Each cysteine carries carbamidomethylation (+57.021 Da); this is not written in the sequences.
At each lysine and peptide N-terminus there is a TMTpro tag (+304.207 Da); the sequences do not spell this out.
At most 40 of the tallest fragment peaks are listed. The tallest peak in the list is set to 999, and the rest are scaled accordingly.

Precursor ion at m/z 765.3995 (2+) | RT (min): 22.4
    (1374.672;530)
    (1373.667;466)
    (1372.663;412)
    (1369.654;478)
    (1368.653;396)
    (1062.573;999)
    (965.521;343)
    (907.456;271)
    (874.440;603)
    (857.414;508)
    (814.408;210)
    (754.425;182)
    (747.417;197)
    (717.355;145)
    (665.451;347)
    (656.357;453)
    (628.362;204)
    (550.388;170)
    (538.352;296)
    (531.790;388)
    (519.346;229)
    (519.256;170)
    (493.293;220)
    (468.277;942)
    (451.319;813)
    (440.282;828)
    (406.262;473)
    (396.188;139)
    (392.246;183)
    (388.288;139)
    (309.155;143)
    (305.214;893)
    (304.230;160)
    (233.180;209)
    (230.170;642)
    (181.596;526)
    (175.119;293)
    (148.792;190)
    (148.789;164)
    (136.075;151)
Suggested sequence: STYPPSGPTYR
Conf.: 90%
Not ruled out: n/a
Theoretical neutral mass: 1528.7846 Da; Mass error: -0.1 ppm; Explained intensity: 24%; Backbone bonds with an ion: 4 of 10; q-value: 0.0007; Source protein: Acid ceramidase (Asah1, Q9WV54); Residues: 33-43; Observed mass: 1528.784 Da
Assigned peaks:
    (1374.672;530) ?
    (1373.667;466) ?
    (1372.663;412) ?
    (1369.654;478) ?
    (1368.653;396) ?
    (1062.573;999) ?
    (965.521;343) ?
    (907.456;271) ?
    (874.440;603) y8
    (857.414;508) y8-NH3
    (814.408;210) ?
    (754.425;182) ?
    (747.417;197) ?
    (717.355;145) ?
    (665.451;347) ?
    (656.357;453) b3
    (628.362;204) a3
    (550.388;170) ?
    (538.352;296) ?
    (531.790;388) ?
    (519.346;229) ?
    (519.256;170) y9(2+)
    (493.293;220) b2
    (468.277;942) ?
    (451.319;813) ?
    (440.282;828) ?
    (406.262;473) ?
    (396.188;139) ?
    (392.246;183) b1
    (388.288;139) ?
    (309.155;143) ?
    (305.214;893) cleaved tag
    (304.230;160) ?
    (233.180;209) ?
    (230.170;642) ?
    (181.596;526) ?
    (175.119;293) y1
    (148.792;190) ?
    (148.789;164) ?
    (136.075;151) Imm-Y

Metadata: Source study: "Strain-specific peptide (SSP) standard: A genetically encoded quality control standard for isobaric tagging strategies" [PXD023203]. In terms of species, the sample is from Mus musculus. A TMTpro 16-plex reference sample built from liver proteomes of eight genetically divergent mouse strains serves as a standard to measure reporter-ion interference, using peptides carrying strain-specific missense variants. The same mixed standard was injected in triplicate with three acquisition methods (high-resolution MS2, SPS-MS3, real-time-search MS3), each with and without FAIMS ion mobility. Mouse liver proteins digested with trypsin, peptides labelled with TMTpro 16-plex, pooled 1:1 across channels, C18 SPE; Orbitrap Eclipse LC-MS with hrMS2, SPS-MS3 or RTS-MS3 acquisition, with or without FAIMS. Experimental condition: material: liver; mixed channels: liver from 8 mouse strains (129S1/SvImJ, A/J, C57BL/6J, CAST/EiJ, NOD/ShiLtJ, NZO/HlLtJ, PWK/PhJ, WSB/EiJ). Proteolysis: trypsin. The mass spectrometer used was Orbitrap Eclipse, with HCD as the fragmentation method.